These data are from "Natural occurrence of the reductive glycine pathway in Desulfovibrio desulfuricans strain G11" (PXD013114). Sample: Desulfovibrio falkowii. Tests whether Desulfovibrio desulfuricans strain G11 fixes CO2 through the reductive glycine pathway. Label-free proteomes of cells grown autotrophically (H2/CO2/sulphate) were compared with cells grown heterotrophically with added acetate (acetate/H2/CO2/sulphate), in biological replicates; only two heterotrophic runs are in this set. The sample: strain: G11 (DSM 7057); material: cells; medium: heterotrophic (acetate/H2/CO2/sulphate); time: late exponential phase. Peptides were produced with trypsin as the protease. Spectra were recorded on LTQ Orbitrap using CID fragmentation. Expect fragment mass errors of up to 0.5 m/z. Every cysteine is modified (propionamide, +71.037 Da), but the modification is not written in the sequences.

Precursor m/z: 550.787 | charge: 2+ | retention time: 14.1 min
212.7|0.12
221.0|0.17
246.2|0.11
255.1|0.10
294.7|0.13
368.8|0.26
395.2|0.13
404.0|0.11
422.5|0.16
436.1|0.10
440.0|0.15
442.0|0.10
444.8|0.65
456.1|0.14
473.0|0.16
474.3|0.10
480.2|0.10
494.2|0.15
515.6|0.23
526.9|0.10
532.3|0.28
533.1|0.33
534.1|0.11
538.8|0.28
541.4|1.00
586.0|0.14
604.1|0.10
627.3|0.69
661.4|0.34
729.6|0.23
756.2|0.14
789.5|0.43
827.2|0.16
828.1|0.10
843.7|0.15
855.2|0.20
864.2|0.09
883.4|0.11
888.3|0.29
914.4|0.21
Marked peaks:
* 246.2 = y(2) +AR
* 604.1 = y(6)
* 661.4 = y(7) +G
* 789.5 = y(8) +Q
* 395.2 = y(8)++
* 888.3 = y(9) +V
* 444.8 = y(9)++
* 494.2 = y(10)++ +V
* 440.0 = b(4)
* 855.2 = b(9)
* 480.2 = b(5)-NH3
* 541.4 = precursor-H2O++
Putative peptide: IVVQGGEGDAR (secure, 99%)
Theoretical neutral mass: 1099.5622 Da
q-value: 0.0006
Source protein: Uncharacterized protein (Defa_11740, A0ABQ0E7C7)
Precursor neutral mass: 1099.559 Da